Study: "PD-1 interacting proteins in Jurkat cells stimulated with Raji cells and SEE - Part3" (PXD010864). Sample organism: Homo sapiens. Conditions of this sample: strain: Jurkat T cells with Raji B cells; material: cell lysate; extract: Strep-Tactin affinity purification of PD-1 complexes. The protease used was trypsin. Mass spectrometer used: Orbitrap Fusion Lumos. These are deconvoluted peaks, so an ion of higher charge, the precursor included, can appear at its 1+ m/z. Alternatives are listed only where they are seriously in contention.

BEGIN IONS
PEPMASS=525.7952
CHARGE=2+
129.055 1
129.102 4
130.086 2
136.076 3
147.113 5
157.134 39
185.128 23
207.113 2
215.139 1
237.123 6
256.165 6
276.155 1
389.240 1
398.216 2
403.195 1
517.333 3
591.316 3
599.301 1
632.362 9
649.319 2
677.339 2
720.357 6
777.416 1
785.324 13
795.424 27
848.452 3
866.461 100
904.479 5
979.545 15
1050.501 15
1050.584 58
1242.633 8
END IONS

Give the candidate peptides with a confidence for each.
ALAYDKLEK (prob. 99%)

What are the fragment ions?
129.102 [y1-H2O]; 130.086 [y1-NH3]; 136.076 [Y immonium]; 147.113 [y1]; 157.134 [a2]; 185.128 [b2]; 256.165 [b3]; 276.155 [y2]; 389.240 [y3]; 398.216 [y6++]; 517.333 [y4]; 632.362 [y5]; 777.416 [y6-H2O]; 795.424 [y6]; 848.452 [y7-H2O]; 866.461 [y7]; 904.479 [b8]; 979.545 [y8]; 1050.584 [parent]

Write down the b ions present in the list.
b2, b3 and b8.

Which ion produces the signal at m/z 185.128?
m/z: 185.128 | Ion: b2 | Description: the first 2 residues (AL), charge 1+

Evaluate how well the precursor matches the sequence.
That is an error of +0.1 ppm, since the calculated m/z is 525.7951.